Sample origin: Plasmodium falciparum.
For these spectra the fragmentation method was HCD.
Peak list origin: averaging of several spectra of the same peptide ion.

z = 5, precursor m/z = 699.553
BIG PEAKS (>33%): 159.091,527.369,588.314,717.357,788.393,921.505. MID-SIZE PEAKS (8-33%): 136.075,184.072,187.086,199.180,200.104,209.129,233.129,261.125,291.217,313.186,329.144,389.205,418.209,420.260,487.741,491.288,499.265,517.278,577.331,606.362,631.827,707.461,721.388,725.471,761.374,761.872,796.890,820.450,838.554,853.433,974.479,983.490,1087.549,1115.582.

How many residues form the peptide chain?
Residue count: 30.

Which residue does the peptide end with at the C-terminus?
Residue: lysine (K).

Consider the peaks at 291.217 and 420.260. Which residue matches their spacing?
gap=129.043; residue=glutamate (E); residue mass=129.043

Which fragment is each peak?
imm Y 136.08
imm W 159.09
internal-AQ 200.10
internal-PY-CO 233.13
internal-PY 261.13
y1 291.22
internal-IAQ 313.19
internal-AQE 329.14
b3 418.21
y2 420.26
b4-H2O 499.27
b4 517.28
b5 588.31
y4 606.36
y10^2 631.83
b6 717.36
y5 721.39
y13^2 761.37
y13^2 M+1 761.87
b7 788.39
y14^2 796.89
y6 820.45
y15^2 853.43
y7 921.51
b8 974.48
y17^2 983.49
b9 1087.55
y9 1115.58

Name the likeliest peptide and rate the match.
1. [iTRAQ4plex]-DASVAEAWLIAQEPYLASGDFGHTVDSVEK[iTRAQ4plex] [confident]

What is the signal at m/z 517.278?
m/z 517.278: b4, the first 4 residues (DASV), charge 1+.